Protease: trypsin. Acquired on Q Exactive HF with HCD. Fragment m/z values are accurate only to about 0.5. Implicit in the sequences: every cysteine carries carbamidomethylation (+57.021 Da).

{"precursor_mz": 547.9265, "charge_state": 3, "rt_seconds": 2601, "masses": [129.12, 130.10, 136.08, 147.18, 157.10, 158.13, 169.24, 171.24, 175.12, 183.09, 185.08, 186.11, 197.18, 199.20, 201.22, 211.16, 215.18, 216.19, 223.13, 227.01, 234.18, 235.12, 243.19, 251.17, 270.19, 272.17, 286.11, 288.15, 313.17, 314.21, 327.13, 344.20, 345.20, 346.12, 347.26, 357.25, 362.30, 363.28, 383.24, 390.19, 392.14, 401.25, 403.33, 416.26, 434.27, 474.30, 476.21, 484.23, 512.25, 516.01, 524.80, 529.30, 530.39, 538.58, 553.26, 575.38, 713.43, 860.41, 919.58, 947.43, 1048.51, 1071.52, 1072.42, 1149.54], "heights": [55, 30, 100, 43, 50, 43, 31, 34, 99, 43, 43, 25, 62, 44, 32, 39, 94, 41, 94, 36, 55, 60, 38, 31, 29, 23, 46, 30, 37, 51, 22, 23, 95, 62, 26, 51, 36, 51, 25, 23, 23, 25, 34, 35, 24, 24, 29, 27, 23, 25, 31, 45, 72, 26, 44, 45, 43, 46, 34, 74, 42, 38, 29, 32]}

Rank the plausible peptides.
EISYTTSFCHQLR
Est. probability: 0.99
Competing matches: nothing close

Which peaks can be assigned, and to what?
y1 = 175.12, y2 = 288.15, y3 = 416.26, y4 = 553.26, y5 = 713.43, y6 = 860.41, y7 = 947.43, y7^2+ = 474.30, y8 = 1048.51, y8^2+ = 524.80, y9 = 1149.54, y9^2+ = 575.38, b2 = 243.19, b7^2+ = 392.14, y1-H2O = 157.10, y2-H2O = 270.19, y8-H2O^2+ = 516.01, a2 = 215.18, imm(Y) = 136.08

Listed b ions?
b2 and b7.